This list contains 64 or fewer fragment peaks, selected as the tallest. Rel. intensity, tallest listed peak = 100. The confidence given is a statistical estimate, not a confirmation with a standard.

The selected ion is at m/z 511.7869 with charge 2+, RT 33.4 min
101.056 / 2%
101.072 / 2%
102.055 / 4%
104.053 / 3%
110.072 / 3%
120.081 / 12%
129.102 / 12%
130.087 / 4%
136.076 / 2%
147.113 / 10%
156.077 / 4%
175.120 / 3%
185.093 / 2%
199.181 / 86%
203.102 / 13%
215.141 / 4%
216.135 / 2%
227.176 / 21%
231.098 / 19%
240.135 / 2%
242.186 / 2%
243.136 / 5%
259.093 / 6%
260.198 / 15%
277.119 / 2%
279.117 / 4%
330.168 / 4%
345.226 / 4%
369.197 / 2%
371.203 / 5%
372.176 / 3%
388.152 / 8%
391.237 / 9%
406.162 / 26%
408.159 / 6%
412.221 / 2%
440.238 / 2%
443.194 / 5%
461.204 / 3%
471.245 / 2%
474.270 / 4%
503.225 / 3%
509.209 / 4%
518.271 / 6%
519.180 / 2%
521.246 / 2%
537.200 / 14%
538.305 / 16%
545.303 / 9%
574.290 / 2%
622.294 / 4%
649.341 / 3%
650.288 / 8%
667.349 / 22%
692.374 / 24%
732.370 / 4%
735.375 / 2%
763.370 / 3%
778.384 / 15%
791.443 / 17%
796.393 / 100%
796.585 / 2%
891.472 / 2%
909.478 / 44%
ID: LLEEFMIK
Assignment confidence: very high, 99%
Alternatives: nothing close
PTMs: none
Calculated mass: 1021.5518 Da
Intensity explained: 76%
Protein: Energy-converting hydrogenase A subunit G (ehaG, Q6LX98)
Peak labels: 147.113 = y1, 260.198 = y2, 391.237 = y3, 538.305 = y4, 667.349 = y5, 796.393 = y6, 909.478 = y7, 227.176 = b2, 763.370 = b6, 129.102 = y1-H2O, 130.087 = y1-NH3, 242.186 = y2-H2O, 649.341 = y5-H2O, 778.384 = y6-H2O, 891.472 = y7-H2O, 199.181 = a2, 735.375 = a6, 215.141 = internal-LE-CO, 231.098 = internal-EE-CO, 243.136 = internal-LE, 259.093 = internal-EE, 277.119 = internal-EF, 279.117 = internal-FM, 372.176 = internal-LEE, 388.152 = internal-EEF-H2O, 406.162 = internal-EEF, 408.159 = internal-EFM, 521.246 = internal-EFMI, 537.200 = internal-EEFM, 102.055 = imm(E), 104.053 = imm(M), 120.081 = imm(F)

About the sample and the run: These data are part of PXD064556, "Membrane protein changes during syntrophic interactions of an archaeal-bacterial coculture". Organisms in this study: Nitratidesulfovibrio vulgaris str. Hildenborough and Methanococcus maripaludis S2. Protein cleavage by trypsin. These are HCD spectra acquired on Orbitrap Exploris 480.